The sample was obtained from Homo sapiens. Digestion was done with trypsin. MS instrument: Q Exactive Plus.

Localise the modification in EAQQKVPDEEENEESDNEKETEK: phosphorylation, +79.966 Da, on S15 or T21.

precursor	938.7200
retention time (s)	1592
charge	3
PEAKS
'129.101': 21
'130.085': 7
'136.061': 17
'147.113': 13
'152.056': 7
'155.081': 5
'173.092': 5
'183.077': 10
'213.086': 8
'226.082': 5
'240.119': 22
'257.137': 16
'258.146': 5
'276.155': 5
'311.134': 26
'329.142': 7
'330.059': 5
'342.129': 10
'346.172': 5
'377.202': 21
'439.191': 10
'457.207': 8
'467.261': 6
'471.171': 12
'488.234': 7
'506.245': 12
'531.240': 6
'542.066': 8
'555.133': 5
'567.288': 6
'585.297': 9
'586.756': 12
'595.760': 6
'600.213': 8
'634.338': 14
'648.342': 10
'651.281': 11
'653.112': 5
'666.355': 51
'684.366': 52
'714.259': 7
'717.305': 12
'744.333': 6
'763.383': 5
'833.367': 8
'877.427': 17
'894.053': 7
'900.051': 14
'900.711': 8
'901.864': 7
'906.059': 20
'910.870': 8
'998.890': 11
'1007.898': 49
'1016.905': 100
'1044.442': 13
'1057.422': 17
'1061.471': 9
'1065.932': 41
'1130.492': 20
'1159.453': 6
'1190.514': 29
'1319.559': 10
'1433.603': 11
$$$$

When tested against y_3 at 377.202, y_5 at 634.338 and y_7 at 877.427, the placement at S15 holds and the placement at T21 does not. The site turns out to be S15: EAQQKVPDEEENEES(ph)DNEKETEK.

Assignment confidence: very strong, 99%
Peak labels: y_17-H3PO4++ at 1016.905; b_6 at 684.366; b_6-H2O at 666.355; y_10-H3PO4 at 1190.514; b_3-H2O at 311.134; y_1-H2O at 129.101; y_3 at 377.202; y_19-H3PO4++ at 1130.492; precursor-H3PO4+++ at 906.059; y_7 at 877.427; y_5 at 634.338; y_1 at 147.113; y_12-H3PO4++ at 717.305; y_4 at 506.245; internal PDEE at 471.171; y_12-H3PO4 at 1433.603; y_11-H3PO4 at 1319.559; b_4-H2O at 439.191; b_2-H2O at 183.077; internal PDE at 342.129; y_9-H3PO4 at 1061.471; b_5 at 585.297; b_4 at 457.207; internal PD at 213.086; y_15-H3PO4++ at 910.870; internal PDEEE at 600.213; b_3 at 329.142; internal PDEEEN at 714.259; y_4-H2O at 488.234; y_1-NH3 at 130.085; y_9-H3PO4++ at 531.240; y_9 at 1159.453; y_10-H3PO4++ at 595.760; b_5-H2O at 567.288; y_2 at 276.155; y_6 at 763.383; a_2 at 173.092; y_2-H2O at 258.146